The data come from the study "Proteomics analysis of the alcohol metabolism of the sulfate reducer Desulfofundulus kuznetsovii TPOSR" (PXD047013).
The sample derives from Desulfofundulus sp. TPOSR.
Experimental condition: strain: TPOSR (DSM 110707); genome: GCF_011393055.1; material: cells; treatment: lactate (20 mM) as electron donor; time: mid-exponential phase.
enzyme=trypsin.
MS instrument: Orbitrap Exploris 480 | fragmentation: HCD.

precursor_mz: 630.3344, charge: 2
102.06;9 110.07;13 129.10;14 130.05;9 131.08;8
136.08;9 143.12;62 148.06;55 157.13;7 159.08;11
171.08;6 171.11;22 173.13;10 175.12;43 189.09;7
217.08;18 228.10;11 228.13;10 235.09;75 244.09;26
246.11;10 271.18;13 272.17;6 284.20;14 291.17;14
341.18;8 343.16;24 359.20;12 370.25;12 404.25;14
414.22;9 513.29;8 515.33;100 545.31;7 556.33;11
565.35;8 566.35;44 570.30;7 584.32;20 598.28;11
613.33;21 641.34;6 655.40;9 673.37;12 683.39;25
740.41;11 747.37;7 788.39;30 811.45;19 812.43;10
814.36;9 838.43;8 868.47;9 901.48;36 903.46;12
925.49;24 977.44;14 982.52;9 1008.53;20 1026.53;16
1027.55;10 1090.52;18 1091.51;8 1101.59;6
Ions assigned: 175.12: y1 +R; 272.17: y2 +P; 359.20: y3 +S; 545.31: y5 +SV; 673.37: y6 +Q; 788.39: y7 +D; 1101.59: y10 +SIL; 159.08: b2 +SA; 246.11: b3 +S; 228.10: b3-H2O; 341.18: b4-H2O; 131.08: a2
Best match: SASILDQSVSPR (near certain)
Mods: none; Molecular formula: C52H90N16O20; Theoretical neutral mass: 1258.6517 Da; Mass error: +2.0 ppm; Intensity explained: 15%; Bonds covered: 8 of 11; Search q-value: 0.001; From protein: DNA integrity scanning protein DisA (disA, A0A1M6MKQ6); Location: 273-284; Order not fixed by the main ion series: S1-A2, S8-V9